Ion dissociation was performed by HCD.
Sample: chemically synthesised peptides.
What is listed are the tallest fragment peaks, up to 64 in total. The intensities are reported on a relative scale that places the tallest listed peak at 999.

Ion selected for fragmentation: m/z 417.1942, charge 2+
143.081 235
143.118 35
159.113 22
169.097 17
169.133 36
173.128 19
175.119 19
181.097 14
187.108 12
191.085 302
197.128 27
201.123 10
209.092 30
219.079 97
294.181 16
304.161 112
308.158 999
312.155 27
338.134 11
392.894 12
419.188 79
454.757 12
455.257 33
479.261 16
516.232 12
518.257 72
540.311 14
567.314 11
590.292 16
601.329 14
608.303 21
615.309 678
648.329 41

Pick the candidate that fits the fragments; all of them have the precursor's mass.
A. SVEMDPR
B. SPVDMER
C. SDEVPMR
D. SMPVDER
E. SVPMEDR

The answer is D. How many b and y ions does each candidate match? 2 for A, 2 for B, 1 for C, 7 for D and 3 for E.

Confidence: confident, 99%
Fragment ions:
internal PV-CO	169.133
y1	175.119
a2	191.085
internal PV	197.128
b2	219.079
y2	304.161
y5(2+)	308.158
internal PVD	312.155
y3	419.188
y4	518.257
y5	615.309